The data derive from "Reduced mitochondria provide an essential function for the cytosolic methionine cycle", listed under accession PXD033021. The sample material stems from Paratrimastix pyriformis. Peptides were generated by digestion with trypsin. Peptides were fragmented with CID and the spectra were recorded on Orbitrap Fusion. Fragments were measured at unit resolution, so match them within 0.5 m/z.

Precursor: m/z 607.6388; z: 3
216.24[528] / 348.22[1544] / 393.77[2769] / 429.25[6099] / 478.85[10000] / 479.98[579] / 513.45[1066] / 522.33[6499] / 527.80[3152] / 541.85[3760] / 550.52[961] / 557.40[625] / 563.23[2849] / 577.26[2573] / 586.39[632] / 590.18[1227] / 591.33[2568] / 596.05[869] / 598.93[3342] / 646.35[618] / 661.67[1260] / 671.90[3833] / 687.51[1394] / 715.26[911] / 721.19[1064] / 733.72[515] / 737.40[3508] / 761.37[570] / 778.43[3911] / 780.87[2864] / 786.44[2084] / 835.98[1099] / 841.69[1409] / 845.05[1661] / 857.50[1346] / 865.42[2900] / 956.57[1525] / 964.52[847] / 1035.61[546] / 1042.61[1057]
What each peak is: 478.85 (b9(2+)); 522.33 (b10(2+)); 429.25 (b8(2+)); 778.43 (y7); 671.90 (b13(2+)); 541.85 (b11-18(2+)); 737.40 (b14(2+)); 865.42 (y8); 780.87 (b15(2+)); 393.77 (b7(2+)); 591.33 (y5-17); 786.44 (b7); 845.05 (b16(2+)); 348.22 (y3); 956.57 (b9); 687.51 (b6); 857.50 (b8); 590.18 (y5-18); 835.98 (b16-18(2+)); 513.45 (b10-18(2+)); 964.52 (y9); 761.37 (y7-17); 1035.61 (y10)
What it could be:
- (tmt)-ASNAGGVAVSGLEMSQN (99%)
Mods: a TMT 6/10/11-plex tag on the N-terminus; Monoisotopic mass: 1819.8937 Da; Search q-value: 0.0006